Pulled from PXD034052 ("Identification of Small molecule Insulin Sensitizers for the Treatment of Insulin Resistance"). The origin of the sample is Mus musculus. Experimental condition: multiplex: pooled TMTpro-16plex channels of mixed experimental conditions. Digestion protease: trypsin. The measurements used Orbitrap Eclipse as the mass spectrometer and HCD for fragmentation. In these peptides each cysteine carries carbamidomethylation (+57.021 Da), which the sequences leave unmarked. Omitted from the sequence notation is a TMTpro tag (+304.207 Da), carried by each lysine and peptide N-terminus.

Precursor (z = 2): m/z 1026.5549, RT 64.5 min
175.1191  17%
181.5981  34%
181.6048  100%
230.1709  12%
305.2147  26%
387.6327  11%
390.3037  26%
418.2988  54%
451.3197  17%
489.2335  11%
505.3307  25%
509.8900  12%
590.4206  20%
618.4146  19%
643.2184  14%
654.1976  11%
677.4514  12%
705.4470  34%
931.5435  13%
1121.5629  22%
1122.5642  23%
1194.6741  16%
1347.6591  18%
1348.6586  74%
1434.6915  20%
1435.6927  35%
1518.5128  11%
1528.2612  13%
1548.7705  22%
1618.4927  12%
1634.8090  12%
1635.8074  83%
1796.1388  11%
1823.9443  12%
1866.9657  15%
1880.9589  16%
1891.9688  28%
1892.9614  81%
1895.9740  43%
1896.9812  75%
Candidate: ISLSPEYVYSVSTFR, 0.90
Calculated mass: 2051.0900 Da
Backbone bonds with an ion: 6 of 14
Residues whose order the peaks leave open: P5-E6, Y7-F14
Ions assigned: y1 = 175.1191, y9 = 1121.5629, y11 = 1347.6591, y12 = 1434.6915, y14 = 1634.8090, b1 = 418.2988, b2 = 505.3307, b3 = 618.4146, b4 = 705.4470, b6 = 931.5435, a1 = 390.3037, a3 = 590.4206, a4 = 677.4514, internal-PEYV = 489.2335, cleaved tag = 305.2147, y9 13C = 1122.5642, y12 13C = 1435.6927